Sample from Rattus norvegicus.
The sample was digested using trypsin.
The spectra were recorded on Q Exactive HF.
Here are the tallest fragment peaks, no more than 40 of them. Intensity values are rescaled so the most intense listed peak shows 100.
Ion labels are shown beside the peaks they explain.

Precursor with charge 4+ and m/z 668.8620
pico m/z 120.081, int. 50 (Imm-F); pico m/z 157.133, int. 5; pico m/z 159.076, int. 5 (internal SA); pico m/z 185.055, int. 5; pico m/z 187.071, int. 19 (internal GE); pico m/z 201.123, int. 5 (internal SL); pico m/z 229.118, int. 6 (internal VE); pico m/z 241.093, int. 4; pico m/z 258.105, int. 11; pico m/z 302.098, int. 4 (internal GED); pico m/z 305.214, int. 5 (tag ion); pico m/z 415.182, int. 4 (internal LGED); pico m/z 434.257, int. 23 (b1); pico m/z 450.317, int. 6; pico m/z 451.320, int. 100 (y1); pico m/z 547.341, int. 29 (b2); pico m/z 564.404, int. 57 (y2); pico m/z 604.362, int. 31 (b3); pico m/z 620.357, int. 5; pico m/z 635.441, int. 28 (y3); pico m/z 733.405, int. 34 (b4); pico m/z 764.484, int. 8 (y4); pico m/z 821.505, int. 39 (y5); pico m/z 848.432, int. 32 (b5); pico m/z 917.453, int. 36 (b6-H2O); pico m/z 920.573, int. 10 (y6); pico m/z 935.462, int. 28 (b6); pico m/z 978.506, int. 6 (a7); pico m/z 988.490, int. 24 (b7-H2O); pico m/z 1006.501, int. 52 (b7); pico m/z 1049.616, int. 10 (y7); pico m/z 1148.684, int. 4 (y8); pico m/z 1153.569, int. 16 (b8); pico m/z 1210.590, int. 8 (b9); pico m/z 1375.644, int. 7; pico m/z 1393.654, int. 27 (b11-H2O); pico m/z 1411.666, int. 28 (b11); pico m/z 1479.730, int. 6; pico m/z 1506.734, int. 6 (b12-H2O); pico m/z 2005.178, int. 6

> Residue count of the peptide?
A total of 20 residues.

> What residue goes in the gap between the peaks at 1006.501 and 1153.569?
The two peaks differ by 147.068; this matches phenylalanine (F), residue mass 147.068.

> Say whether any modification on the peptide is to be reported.
Yes, the peptide bears a TMTpro tag on the N-terminus and a TMTpro tag on K20.

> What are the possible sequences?
(+304.21)-ELGEDSAFGNSLVEVGEALK(+304.21) 99%